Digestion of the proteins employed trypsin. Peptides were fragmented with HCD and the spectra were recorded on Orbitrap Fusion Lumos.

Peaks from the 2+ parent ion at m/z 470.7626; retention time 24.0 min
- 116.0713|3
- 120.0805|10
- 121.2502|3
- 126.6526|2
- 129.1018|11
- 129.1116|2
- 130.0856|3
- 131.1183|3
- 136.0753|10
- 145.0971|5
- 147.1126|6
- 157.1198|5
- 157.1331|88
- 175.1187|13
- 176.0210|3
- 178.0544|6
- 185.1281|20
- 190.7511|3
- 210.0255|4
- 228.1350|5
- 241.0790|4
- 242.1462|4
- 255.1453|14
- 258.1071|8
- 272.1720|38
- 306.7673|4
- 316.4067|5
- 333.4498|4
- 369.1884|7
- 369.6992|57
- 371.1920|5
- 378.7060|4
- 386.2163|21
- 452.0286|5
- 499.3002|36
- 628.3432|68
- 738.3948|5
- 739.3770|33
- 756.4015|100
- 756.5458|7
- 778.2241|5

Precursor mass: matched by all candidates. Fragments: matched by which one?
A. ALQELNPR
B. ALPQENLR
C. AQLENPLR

Candidate A, ALQELNPR. How many b and y ions match? 8 for A, 4 for B and 3 for C.

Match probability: 0.99
Peak identities:
| m/z | ion |
|---|---|
| 157.1331 | a2 |
| 175.1187 | y1 |
| 185.1281 | b2 |
| 228.1350 | LN internal |
| 255.1453 | y2-NH3 |
| 258.1071 | QE internal |
| 272.1720 | y2 |
| 369.1884 | y3-NH3 |
| 369.6992 | y6-H2O^2 |
| 371.1920 | LQE internal |
| 378.7060 | y6^2 |
| 386.2163 | y3 |
| 499.3002 | y4 |
| 628.3432 | y5 |
| 738.3948 | y6-H2O |
| 739.3770 | y6-NH3 |
| 756.4015 | y6 |